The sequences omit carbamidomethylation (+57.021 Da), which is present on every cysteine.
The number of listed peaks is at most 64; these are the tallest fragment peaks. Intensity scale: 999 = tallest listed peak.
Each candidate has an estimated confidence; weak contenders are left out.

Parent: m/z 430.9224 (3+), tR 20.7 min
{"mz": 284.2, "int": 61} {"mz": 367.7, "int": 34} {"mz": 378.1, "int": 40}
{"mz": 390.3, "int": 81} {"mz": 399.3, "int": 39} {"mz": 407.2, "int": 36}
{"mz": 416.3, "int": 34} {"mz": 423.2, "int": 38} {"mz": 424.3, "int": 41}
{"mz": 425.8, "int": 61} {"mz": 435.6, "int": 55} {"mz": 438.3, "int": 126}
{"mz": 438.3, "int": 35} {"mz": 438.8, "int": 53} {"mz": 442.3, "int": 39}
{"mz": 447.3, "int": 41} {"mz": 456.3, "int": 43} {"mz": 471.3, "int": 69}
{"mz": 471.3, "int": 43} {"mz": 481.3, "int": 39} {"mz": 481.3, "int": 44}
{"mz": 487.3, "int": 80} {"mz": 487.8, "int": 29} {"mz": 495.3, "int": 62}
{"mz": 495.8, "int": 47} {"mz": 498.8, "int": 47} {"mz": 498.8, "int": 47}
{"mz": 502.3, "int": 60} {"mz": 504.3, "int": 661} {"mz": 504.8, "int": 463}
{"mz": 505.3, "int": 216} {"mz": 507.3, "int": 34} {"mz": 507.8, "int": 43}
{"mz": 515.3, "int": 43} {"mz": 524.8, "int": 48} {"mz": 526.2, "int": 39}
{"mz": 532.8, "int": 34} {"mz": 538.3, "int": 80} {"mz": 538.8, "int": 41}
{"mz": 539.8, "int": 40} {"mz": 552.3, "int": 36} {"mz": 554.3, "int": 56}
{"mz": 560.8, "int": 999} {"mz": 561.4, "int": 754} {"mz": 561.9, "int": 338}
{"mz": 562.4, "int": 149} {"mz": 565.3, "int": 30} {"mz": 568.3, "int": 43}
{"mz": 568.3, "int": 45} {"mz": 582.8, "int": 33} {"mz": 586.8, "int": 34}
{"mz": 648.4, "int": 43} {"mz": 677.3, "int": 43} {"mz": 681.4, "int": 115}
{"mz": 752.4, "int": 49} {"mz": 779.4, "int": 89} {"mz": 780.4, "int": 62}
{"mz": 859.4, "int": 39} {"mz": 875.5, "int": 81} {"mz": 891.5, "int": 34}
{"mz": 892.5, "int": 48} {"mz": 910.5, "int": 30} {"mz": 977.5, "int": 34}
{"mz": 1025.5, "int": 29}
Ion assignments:
568.3  y5
910.5  y8
504.3  y9 2+
560.8  y10 2+
284.2  b3
Peptide: GLLPRGEKPNPL 90% / GLPRGTIGKPTPP 5%
Molecular formula: C58H99N17O16; Calculated monoisotopic mass: 1289.7456 Da; Error: -0.2 ppm; Matched intensity: 28%; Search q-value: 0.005; Protein: Platelet-activating factor acetylhydrolase IB subunit alpha2 (PAFAH1B2, P68402); Protein's organism: Homo sapiens; Residues whose order the peaks leave open: G1-L2, R5-E7, K8-L12

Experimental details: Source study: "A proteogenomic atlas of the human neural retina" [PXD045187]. Organism of origin: Homo sapiens. Sample details: material: neural retina; clinical group: healthy (no visual impairment). Digested with chymotrypsin. The peptides were measured on timsTOF Pro 2. Fragments were measured at unit resolution, so match them within 0.5 m/z.